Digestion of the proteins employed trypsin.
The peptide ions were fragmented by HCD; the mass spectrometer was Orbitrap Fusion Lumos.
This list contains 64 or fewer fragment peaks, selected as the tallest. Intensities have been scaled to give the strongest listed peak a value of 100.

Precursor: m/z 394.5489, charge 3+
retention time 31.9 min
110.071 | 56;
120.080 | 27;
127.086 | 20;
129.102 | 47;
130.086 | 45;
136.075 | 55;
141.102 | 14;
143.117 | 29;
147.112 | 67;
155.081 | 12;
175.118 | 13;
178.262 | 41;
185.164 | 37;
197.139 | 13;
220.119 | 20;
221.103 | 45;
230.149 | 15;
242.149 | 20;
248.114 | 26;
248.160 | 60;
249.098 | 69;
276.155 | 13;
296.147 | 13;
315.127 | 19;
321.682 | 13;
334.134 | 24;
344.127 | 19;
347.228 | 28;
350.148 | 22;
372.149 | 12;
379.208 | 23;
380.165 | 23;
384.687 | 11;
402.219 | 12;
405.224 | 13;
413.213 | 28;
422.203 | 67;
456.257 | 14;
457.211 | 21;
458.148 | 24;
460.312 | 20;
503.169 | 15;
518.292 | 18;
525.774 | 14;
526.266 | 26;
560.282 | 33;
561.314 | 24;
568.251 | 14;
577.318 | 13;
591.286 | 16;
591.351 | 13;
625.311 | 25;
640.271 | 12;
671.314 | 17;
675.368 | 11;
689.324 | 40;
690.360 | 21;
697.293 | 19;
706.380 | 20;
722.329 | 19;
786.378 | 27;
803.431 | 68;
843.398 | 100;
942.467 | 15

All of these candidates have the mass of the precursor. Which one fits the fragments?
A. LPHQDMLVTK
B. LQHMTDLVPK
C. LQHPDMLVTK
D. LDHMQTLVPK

LQHPDMLVTK, listed as C. Matched b and y ion counts: 9 for A, 5 for B, 13 for C and 1 for D.

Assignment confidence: 0.99
Peak identities:
* 110.071 = H immonium
* 129.102 = y1-H2O
* 130.086 = y1-NH3
* 147.112 = y1
* 230.149 = y2-H2O
* 242.149 = b2
* 248.160 = y2
* 296.147 = b5^2
* 344.127 = int PDM
* 347.228 = y3
* 379.208 = b3
* 402.219 = y7^2
* 457.211 = int PDML
* 460.312 = y4
* 525.774 = y9-H2O^2
* 526.266 = y9-NH3^2
* 591.286 = b5
* 591.351 = y5
* 706.380 = y6
* 722.329 = b6
* 803.431 = y7
Probably co-isolated: AGLVGPEFHEK, charge 3, m/z 395.21; its peaks: y2 276.155, y3 413.213, y4 560.282, y5 689.324, y6 786.378, y7 843.398, y8 942.467